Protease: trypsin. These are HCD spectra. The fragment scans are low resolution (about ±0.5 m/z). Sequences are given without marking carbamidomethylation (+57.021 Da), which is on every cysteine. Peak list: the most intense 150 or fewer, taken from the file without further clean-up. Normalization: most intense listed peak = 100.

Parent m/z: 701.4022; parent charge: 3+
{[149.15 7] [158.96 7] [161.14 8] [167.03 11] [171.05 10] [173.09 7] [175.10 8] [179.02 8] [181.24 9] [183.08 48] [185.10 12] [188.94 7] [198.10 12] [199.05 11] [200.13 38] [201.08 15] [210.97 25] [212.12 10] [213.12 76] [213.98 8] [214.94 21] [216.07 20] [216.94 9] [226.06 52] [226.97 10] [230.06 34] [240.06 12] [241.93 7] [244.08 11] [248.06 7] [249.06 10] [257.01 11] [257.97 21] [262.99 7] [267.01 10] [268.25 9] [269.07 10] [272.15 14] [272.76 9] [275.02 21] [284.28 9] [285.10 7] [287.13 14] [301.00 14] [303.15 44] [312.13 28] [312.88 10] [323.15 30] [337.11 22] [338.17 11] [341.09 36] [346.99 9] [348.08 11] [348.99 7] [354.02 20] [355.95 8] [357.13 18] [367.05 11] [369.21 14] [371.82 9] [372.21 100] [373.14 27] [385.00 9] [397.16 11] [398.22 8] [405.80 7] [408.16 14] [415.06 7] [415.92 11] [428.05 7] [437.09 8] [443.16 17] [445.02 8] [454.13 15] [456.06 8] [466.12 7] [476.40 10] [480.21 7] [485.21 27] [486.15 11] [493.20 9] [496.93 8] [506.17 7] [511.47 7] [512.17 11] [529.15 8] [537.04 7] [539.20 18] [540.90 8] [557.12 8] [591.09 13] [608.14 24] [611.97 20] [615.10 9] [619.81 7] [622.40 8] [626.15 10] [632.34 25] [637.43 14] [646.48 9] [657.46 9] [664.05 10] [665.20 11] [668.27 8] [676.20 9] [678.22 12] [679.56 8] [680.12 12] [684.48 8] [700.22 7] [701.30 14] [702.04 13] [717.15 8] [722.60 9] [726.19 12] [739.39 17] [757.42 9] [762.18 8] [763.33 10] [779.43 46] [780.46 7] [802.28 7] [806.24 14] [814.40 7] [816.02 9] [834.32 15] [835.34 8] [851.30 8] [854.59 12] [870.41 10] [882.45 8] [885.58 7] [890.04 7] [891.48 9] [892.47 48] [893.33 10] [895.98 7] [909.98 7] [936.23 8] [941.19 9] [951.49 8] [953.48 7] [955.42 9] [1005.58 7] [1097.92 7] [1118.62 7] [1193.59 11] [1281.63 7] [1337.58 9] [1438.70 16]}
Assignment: [Formyl]-IAQLPLTGSTSIIFFLPQK
Conf.: 90%
Runners-up: n/a
Mods: formylation on the N-terminus
Precursor error: +1.2 ppm
Intensity explained: 26%
Bond coverage: 11 of 18
Peak identities: 372.21 (y3), 213.12 (b2), 892.47 (y7), 779.43 (y6), 341.09 (b3), 323.15 (b3-H2O), 373.14 (y3 13C), 485.21 (y4), 632.34 (y5), 275.02 (y2), 1438.70 (y13), 454.13 (b4), 185.10 (a2), 1193.59 (y10 or b12-NH3), 486.15 (y4 13C), 893.33 (y7 13C), 891.48 (b9-H2O), 1005.58 (y8), 780.46 (y6 13C)